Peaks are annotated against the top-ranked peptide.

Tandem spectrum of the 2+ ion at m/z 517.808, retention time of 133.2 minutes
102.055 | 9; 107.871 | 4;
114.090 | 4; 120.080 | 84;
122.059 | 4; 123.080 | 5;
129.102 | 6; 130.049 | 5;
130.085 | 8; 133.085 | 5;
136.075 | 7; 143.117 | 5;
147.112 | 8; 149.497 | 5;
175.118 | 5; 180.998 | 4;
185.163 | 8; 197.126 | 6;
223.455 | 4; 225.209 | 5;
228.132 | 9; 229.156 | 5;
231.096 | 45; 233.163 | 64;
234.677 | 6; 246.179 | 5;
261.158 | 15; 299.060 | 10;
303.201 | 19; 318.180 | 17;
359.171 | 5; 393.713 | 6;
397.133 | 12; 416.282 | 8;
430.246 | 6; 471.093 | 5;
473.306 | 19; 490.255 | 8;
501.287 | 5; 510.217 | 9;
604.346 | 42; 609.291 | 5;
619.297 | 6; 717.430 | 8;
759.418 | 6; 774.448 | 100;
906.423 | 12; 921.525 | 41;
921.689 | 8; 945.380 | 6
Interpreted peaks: y(1)+ (147.112) | y(2)+ (246.179) | y(3)+ (303.201) | y(4)+ (416.282) | y(5)+ (473.306) | y(6)+ (604.346) | y(7)+ (717.430) | y(8)+ (774.448) | y(9)+ (921.525) | b(2)+ (261.158) | b(3)+ (318.180) | y(1)-H2O+ (129.102) | y(1)-NH3+ (130.085) | y(2)-NH3+ (229.156) | a(2)+ (233.163) | internal-GLG (228.132) | internal-GIMG (359.171) | Imm-F (120.080)
Possible peptides:
  IFGIMGLGVK	very high, 99%
PTMs: none | Chemical formula: C49H83N11O11S | Calculated monoisotopic mass: 1033.5994 Da | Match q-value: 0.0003 | Source protein: HPr family phosphocarrier protein (GXM18_13170, A0ABX6J8F5) | Location: 47-56 | Taxon: Blautia producta | Residues the ladder does not order: none

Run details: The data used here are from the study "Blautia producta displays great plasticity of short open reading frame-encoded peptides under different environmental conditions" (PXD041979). This sample is of Blautia producta ATCC 27340 = DSM 2950 origin. Sample details: strain: DSM 2950; genome: CP039126; material: cells; time: exponential phase; medium: YCFA; extract: low-molecular-weight fraction, basic depletion (ACN/TEAB). The protease here was trypsin. Note that fragmentation was by HCD.